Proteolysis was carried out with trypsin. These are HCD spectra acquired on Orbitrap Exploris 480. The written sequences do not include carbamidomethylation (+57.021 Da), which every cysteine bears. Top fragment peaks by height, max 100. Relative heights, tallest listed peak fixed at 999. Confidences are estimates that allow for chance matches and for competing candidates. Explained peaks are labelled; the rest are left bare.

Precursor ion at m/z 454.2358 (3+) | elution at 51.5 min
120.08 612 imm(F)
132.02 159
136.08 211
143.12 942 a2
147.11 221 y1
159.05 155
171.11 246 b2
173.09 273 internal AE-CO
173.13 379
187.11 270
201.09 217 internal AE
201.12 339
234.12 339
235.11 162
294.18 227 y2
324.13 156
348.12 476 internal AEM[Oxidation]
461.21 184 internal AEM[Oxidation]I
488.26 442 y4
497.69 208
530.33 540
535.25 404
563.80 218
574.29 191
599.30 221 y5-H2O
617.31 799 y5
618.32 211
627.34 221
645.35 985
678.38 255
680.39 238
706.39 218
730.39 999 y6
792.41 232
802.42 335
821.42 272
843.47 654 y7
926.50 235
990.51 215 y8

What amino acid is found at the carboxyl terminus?
Lysine, K.

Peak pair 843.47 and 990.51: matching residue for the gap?
The distance between the peaks is 147.04, which fits the residue mass of methionine (M) with oxidation, 147.04.

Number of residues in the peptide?
Number of residues: 12.

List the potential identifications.
AVAEM[Oxidation]ILEGHFK
ID confidence: near certain, 99%

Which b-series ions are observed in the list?
b2.

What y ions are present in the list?
y1, y2, y4, y5, y6, y7 and y8.